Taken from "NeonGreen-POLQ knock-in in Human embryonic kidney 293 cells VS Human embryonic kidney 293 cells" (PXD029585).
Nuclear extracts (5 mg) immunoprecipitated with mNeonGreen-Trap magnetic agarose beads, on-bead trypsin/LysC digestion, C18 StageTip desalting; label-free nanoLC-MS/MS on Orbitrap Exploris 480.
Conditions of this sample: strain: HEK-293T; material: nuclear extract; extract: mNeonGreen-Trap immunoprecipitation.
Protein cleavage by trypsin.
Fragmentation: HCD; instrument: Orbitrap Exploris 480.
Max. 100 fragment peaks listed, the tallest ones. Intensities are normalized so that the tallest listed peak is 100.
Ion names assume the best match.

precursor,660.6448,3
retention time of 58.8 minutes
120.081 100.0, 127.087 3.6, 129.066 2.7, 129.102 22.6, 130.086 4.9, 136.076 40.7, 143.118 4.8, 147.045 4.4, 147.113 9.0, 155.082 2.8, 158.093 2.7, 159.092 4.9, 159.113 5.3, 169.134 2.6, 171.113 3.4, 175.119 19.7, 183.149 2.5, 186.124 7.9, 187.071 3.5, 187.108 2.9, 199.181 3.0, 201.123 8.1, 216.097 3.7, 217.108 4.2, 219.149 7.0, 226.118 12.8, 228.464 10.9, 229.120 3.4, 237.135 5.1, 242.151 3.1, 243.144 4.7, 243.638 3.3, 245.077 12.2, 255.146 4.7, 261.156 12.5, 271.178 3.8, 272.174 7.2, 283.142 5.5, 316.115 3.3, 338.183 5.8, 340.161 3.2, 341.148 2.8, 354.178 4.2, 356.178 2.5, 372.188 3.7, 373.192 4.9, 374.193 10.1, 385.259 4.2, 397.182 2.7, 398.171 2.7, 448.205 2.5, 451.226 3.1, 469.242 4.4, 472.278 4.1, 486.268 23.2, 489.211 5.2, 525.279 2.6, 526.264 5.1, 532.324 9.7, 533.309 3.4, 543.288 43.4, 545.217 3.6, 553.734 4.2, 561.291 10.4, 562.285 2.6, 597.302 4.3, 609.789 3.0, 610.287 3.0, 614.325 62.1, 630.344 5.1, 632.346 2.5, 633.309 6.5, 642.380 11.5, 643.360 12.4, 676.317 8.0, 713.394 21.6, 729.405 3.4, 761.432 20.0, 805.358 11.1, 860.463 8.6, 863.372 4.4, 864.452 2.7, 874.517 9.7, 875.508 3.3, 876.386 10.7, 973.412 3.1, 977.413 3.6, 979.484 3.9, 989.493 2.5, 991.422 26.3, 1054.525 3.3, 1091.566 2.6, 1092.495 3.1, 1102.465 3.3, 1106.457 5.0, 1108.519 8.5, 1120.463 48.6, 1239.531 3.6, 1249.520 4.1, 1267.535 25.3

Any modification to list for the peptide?
No, there is none to report.

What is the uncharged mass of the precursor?
1978.913 Da [(m/z − 1.00728) × 3].

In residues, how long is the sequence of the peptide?
It contains 18 residues.

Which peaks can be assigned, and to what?
147.113: y1
261.156: y2
486.268: y4
243.638: y4 2+
543.288: y5
614.325: y6
713.394: y7
860.463: y8
186.124: b2
448.205: b4
561.291: b5
676.317: b6
805.358: b7
991.422: b9
1120.463: b10
1267.535: b11
129.102: y1-H2O
130.086: y1-NH3
243.144: y2-H2O
372.188: y3-NH3
469.242: y4-NH3
526.264: y5-NH3
597.302: y6-NH3
973.412: b9-H2O
1249.520: b11-H2O
1239.531: a11
127.087: int(GP-CO)
129.066: int(AG)
143.118: int(VA-CO)
155.082: int(GP)
171.113: int(VA)
187.071: int(AD)
201.123: int(ID-CO)
226.118: int(PQ)
229.120: int(ID)
245.077: int(DE)
283.142: int(GPQ)
316.115: int(DEA)
340.161: int(PQN)
354.178: int(AGPQ)
397.182: int(GPQN)
120.081: F immonium

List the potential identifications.
KGMMIDEADEFVAGPQNK
Reliability: 0.99
Looks chimeric with: VHHPDYNNELTQFLPR/3 at m/z 660.66, with y1 175.119, b2 237.135, y2 272.174, b3 374.193, y4 532.324, y6 761.432, y7 874.517